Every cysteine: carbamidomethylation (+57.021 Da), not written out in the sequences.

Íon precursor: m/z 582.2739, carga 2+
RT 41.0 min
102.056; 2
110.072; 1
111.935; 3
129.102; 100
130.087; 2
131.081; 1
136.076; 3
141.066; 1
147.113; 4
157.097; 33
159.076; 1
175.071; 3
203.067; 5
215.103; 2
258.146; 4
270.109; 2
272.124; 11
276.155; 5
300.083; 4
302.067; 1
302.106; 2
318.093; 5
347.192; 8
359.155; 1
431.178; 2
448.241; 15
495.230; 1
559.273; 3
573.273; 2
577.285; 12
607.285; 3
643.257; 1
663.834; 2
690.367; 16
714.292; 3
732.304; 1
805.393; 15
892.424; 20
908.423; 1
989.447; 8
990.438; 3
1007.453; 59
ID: GVDSDLETAEK - 99%
Elemental formula: C47H78N12O22; Mass error: -1.8 ppm; Explained intensity: 92%; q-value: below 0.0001; Precursor neutral mass: 1162.533 Da
Identified fragments: 147.113 [y1], 276.155 [y2], 347.192 [y3], 448.241 [y4], 577.285 [y5], 690.367 [y6], 805.393 [y7], 892.424 [y8], 1007.453 [y9], 157.097 [b2], 272.124 [b3], 359.155 [b4], 130.087 [y1-17], 258.146 [y2-18], 559.273 [y5-18], 989.447 [y9-18], 495.230 [y9-18^2], 129.102 [a2], 573.273 [parent-18^2], 175.071 [internal DS-28], 203.067 [internal DS], 215.103 [internal VD], 300.083 [internal DSD-18], 318.093 [internal DSD], 431.178 [internal DSDL], 102.056 [imm E]

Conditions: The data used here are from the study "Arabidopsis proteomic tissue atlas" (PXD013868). Source organism: Arabidopsis thaliana. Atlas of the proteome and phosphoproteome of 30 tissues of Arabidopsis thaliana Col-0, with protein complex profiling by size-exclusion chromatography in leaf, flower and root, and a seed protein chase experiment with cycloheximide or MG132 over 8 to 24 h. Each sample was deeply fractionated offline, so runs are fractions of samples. Sample details: strain: Columbia-0; genotype: wild type. Digestion: trypsin. For these measurements the instrument was Q Exactive HF and fragmentation was done by HCD.